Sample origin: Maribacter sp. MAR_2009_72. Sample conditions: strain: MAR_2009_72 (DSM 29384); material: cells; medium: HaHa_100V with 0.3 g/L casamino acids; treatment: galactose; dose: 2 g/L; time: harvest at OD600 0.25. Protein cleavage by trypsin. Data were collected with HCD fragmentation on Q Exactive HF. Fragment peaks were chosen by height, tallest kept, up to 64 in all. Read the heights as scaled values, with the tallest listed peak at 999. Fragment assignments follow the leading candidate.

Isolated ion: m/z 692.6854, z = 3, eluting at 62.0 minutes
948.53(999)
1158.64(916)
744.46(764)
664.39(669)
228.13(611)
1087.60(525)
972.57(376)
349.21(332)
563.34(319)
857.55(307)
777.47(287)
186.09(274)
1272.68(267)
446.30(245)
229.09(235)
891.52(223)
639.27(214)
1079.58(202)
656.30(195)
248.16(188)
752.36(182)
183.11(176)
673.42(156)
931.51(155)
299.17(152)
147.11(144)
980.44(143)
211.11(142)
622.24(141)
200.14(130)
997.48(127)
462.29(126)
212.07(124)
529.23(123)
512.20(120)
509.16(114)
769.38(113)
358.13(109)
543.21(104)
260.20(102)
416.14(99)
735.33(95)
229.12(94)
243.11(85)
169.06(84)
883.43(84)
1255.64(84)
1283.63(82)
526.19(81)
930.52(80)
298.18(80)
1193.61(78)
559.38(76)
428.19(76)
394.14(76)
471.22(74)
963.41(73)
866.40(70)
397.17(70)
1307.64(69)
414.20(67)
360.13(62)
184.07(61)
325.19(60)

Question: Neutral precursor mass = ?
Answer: It is 2075.034 Da, since (m/z − 1.00728) × 3 gives that value.

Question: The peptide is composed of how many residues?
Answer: Residues: 19.

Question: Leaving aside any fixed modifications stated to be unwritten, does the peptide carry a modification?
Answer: None.

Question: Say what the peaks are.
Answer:
147.11,y1 +K
248.16,y2 +T
349.21,y3 +T
462.29,y4 +L
563.34,y5 +T
664.39,y6 +T
777.47,y7 +L
891.52,y8 +N
948.53,y9 +G
1079.58,y10 +M
1193.61,y11 +N
186.09,b2 +AN
428.19,b4 +NQ
543.21,b5 +D
656.30,b6 +L
769.38,b7 +I
883.43,b8 +N
997.48,b9 +N
930.52,y9-H2O
931.51,y9-NH3
169.06,b2-NH3
526.19,b5-NH3
639.27,b6-NH3
752.36,b7-NH3
866.40,b8-NH3
980.44,b9-NH3
229.09,internal NN
229.12,internal DL
243.11,internal NQ
358.13,internal NQD
360.13,internal NNM
471.22,internal NQDL

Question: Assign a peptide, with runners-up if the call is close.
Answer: ANNQDLINNMGNLTTLTTK
Confidence: 99%
Other possibilities: nothing close
Likely co-fragmented peptide: INADDIANISVLK/2 at m/z 693.38, with b2 228.13, y2 260.20, b3 299.17, b4 414.20, y4 446.30, b5 529.23, y5 559.38, y6 673.42, y7 744.46, y8 857.55, y9 972.57, y10 1087.60, y11 1158.64, y12 1272.68